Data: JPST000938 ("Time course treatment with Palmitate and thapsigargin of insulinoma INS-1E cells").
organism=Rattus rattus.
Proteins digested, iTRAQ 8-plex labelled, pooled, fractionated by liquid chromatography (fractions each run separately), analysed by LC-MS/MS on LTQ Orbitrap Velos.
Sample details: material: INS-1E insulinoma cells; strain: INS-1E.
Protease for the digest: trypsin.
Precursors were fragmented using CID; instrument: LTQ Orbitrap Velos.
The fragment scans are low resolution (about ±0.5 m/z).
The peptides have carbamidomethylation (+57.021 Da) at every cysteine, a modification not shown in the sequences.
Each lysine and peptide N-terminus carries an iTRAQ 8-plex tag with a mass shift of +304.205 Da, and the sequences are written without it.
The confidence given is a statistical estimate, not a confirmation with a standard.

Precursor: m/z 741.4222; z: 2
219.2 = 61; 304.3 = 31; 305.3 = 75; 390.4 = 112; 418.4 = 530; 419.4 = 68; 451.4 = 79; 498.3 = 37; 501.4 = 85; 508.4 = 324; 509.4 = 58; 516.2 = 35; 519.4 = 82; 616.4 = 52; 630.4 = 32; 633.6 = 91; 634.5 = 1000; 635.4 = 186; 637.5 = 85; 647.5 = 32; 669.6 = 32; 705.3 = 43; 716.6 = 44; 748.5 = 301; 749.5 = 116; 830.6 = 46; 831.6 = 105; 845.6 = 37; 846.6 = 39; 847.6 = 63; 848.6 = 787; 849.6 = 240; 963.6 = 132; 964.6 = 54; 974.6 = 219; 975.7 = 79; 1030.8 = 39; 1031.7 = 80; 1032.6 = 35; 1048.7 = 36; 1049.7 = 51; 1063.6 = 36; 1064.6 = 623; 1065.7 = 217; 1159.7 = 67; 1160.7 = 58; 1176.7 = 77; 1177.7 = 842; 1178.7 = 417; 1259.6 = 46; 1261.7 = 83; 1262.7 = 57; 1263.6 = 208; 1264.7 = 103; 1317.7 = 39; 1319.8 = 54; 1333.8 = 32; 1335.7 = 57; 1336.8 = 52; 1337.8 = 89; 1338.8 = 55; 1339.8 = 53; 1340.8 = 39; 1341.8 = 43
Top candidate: ITDNPEGK
Certainty: almost certain, 99%
Mods: only the fixed ones | Theoretical neutral mass: 1480.8347 Da | Backbone bonds with an ion: 7 of 7 | Precursor neutral mass: 1480.830 Da
Ion assignments: 634.5 is b3, 848.6 is y5, 1064.6 is y7, 418.4 is b1, 508.4 is y2, 748.5 is b4, 849.6 is y5 isotope, 974.6 is b6, 1065.7 is y7 isotope, 635.4 is b3 isotope, 963.6 is y6, 749.5 is b4 isotope, 390.4 is a1, 831.6 is y5-NH3, 637.5 is y3, 501.4 is b2-H2O, 519.4 is b2, 1031.7 is b7, 975.7 is b6 isotope, 451.4 is y1, 419.4 is b1 isotope, 509.4 is y2 isotope, 964.6 is y6 isotope, 616.4 is b3-H2O, 830.6 is y5-H2O, 716.6 is y4-H2O, 845.6 is b5, 1032.6 is b7 isotope